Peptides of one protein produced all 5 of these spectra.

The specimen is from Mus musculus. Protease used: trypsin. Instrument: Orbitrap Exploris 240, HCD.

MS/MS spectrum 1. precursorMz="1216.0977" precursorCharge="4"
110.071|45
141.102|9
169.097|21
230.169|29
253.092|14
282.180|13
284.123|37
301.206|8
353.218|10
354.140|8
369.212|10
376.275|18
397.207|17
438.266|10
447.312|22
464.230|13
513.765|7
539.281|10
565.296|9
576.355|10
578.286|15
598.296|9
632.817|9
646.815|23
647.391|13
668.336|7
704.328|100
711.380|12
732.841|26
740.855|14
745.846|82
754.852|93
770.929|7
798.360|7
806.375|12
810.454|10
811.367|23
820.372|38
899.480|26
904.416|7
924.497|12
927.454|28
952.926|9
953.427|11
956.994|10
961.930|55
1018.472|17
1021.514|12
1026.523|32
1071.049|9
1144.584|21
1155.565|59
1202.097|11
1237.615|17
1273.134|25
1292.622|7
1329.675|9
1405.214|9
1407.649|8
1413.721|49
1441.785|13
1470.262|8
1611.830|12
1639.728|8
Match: (+229.16)-AHC(+57.02)LSEVEHDTMPADLPAIAADFVEDQEVC(+57.02)K(+229.16)NYAEAK(+229.16)
Reliability: 99%
Annotated peaks:
mz,ion
376.275,y1
447.312,y2
576.355,y3
647.391,y4
810.454,y5
924.497,y6
1441.785,y8
770.929,y9(2+)
899.480,y11(2+)
956.994,y12(2+)
1021.514,y13(2+)
1071.049,y14(2+)
1144.584,y15(2+)
1202.097,y16(2+)
1237.615,y17(2+)
1273.134,y18(2+)
1329.675,y19(2+)
1413.721,y21(2+)
1470.262,y22(2+)
1611.830,y25(2+)
301.206,b1
438.266,b2
598.296,b3
711.380,b4
927.454,b6
464.230,b6(2+)
1026.523,b7
513.765,b7(2+)
1155.565,b8
578.286,b8(2+)
1292.622,b9
646.815,b9(2+)
1407.649,b10
704.328,b10(2+)
754.852,b11(2+)
1639.728,b12
820.372,b12(2+)
904.416,b14(2+)
961.930,b15(2+)
1018.472,b16(2+)
1405.214,y21-NH3(2+)
745.846,b11-H2O(2+)
811.367,b12-H2O(2+)
952.926,b15-H2O(2+)
141.102,PA-CO internal
169.097,PA internal
253.092,HD internal
282.180,LPA internal
284.123,PAD internal
353.218,PAIA internal
354.140,HDT internal
397.207,PADL internal
539.281,PAIAAD internal
565.296,PADLPA internal
110.071,Imm-H
230.169,intact tag
953.427,b15-H2O(2+)+i

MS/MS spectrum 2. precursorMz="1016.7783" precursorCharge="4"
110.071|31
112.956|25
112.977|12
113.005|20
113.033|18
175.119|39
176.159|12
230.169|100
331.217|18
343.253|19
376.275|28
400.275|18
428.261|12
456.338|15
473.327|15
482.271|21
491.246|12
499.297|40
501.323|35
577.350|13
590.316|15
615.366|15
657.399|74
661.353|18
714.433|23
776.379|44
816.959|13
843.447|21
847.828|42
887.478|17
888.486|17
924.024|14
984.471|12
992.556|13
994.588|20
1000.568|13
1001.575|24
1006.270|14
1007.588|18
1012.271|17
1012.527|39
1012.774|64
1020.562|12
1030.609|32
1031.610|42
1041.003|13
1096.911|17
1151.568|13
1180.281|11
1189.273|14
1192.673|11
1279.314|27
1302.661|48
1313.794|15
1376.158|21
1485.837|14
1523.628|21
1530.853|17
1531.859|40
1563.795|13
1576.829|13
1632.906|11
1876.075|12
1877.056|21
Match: (+229.16)-TC(+57.02)VADESAANC(+57.02)DK(+229.16)SLHTLFGDK(+229.16)LC(+57.02)AIPNLR
Reliability: 99%
Annotated peaks:
mz,ion
175.119,y1
499.297,y4
843.447,y7
1313.794,y9
657.399,y9(2+)
1485.837,y11
1632.906,y12
816.959,y12(2+)
924.024,y14(2+)
992.556,y15(2+)
847.828,y18(3+)
1096.911,y25(3+)
331.217,b1
491.246,b2
590.316,b3
661.353,b4
776.379,b5
1523.628,b12
984.471,b14(2+)
1041.003,b15(2+)
1376.158,b21(2+)
1151.568,b25(3+)
1189.273,b26(3+)
482.271,y4-NH3
1012.271,parent-H2O(4+)
1012.527,parent-NH3(4+)
110.071,Imm-H
230.169,intact tag
1012.774,parent-NH3(4+)+i

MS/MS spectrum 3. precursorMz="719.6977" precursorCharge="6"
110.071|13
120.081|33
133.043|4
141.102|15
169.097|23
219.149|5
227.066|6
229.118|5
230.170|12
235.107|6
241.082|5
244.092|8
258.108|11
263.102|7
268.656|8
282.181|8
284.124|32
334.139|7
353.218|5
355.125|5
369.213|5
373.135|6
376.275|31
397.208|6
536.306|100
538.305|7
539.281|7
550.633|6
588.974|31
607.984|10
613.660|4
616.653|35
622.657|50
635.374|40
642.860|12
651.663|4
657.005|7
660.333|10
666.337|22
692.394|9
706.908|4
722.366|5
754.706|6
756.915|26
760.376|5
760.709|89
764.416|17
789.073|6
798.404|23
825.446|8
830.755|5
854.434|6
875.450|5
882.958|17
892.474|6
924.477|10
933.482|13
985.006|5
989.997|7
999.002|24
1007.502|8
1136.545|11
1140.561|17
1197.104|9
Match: (+229.16)-K(+229.16)AHC(+57.02)LSEVEHDTMPADLPAIAADFVEDQEVC(+57.02)K(+229.16)
Reliability: 99%
Annotated peaks:
mz,ion
376.275,y1
536.306,y2
268.656,y2(2+)
635.374,y3
764.416,y4
892.474,y5
1007.502,y6
1136.545,y7
642.860,b7(2+)
692.394,b8(2+)
756.915,b9(2+)
825.446,b10(2+)
550.633,b10(3+)
882.958,b11(2+)
588.974,b11(3+)
933.482,b12(2+)
622.657,b12(3+)
999.002,b13(2+)
666.337,b13(3+)
722.366,b15(3+)
1140.561,b16(2+)
760.709,b16(3+)
1197.104,b17(2+)
798.404,b17(3+)
830.755,b18(3+)
854.434,b19(3+)
875.450,y5-NH3
924.477,b12-H2O(2+)
989.997,b13-H2O(2+)
141.102,PA-CO internal
169.097,PA internal
229.118,EV internal
235.107,DF-CO internal
244.092,DQ internal
258.108,QE internal
263.102,DF internal
282.181,LPA internal
284.124,PAD internal
334.139,ADF internal
353.218,PAIA internal
355.125,EDQ-H2O internal
373.135,EDQ internal
397.208,PADL internal
539.281,PAIAAD internal
110.071,Imm-H
120.081,Imm-F
133.043,Imm-C(cam)
230.170,intact tag

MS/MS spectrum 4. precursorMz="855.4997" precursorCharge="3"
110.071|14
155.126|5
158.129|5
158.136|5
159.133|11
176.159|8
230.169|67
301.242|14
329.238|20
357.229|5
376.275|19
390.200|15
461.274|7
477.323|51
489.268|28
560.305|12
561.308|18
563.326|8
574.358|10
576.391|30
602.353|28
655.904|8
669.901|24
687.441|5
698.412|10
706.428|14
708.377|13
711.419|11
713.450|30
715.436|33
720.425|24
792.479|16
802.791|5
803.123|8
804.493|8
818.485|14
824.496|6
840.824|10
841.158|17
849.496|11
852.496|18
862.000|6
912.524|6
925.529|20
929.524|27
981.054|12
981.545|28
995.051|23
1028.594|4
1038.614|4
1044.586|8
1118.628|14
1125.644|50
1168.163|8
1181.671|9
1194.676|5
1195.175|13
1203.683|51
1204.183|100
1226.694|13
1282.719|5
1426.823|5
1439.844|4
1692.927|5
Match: (+229.16)-VC(+57.02)LLHEK(+229.16)TPVSEHVTK(+229.16)
Reliability: 99%
Annotated peaks:
mz,ion
376.275,y1
477.323,y2
576.391,y3
713.450,y4
357.229,y4(2+)
929.524,y6
1028.594,y7
1125.644,y8
563.326,y8(2+)
1226.694,y9
792.479,y10(2+)
925.529,y12(2+)
1038.614,y14(2+)
1118.628,y15(2+)
329.238,b1
489.268,b2
602.353,b3
715.436,b4
852.496,b5
981.545,b6
669.901,b7(2+)
1439.844,b8
720.425,b8(2+)
818.485,b10(2+)
862.000,b11(2+)
995.051,b13(2+)
1044.586,b14(2+)
711.419,b8-H2O(2+)
301.242,a1
461.274,a2
574.358,a3
687.441,a4
824.496,a5
849.496,parent-H2O(3+)
110.071,Imm-H
230.169,intact tag

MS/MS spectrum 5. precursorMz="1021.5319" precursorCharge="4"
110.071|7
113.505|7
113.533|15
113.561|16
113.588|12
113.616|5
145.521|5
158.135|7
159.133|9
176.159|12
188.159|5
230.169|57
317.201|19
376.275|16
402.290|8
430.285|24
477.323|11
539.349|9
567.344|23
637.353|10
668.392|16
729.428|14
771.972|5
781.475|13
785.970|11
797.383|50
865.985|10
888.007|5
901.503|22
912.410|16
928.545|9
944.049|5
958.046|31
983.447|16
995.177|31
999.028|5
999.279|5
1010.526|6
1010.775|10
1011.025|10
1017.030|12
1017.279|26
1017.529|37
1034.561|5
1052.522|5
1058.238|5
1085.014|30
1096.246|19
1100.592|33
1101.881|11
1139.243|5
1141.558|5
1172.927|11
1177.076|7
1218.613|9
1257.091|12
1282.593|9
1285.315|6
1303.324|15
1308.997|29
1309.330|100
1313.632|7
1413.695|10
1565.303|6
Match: (+229.16)-SLHTLFGDK(+229.16)LC(+57.02)AIPNLRENYGELADC(+57.02)C(+57.02)TK(+229.16)
Reliability: 99%
Annotated peaks:
mz,ion
376.275,y1
477.323,y2
637.353,y3
797.383,y4
912.410,y5
983.447,y6
1282.593,y9
1085.014,y16(2+)
1141.558,y17(2+)
1177.076,y18(2+)
1257.091,y19(2+)
1313.632,y20(2+)
995.177,y21(3+)
1052.522,y23(3+)
1139.243,y25(3+)
1172.927,y26(3+)
1218.613,y27(3+)
317.201,b1
430.285,b2
567.344,b3
668.392,b4
781.475,b5
928.545,b6
1100.592,b8
729.428,b9(2+)
785.970,b10(2+)
865.985,b11(2+)
901.503,b12(2+)
958.046,b13(2+)
1096.246,b25(3+)
402.290,a2
539.349,a3
1017.030,parent-H2O(4+)
1017.279,parent-NH3(4+)
110.071,Imm-H
230.169,intact tag
1017.529,parent-NH3(4+)+i

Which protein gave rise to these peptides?
Albumin (Alb, P07724).

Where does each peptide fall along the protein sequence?
TCVADESAANCDKSLHTLFGDKLCAIPNLR (76-105), SLHTLFGDKLCAIPNLRENYGELADCCTK (89-117), KAHCLSEVEHDTMPADLPAIAADFVEDQEVCK (310-341), AHCLSEVEHDTMPADLPAIAADFVEDQEVCKNYAEAK (311-347), VCLLHEKTPVSEHVTK (484-499).

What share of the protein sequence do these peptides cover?
16% of the sequence (96 out of 608 residues).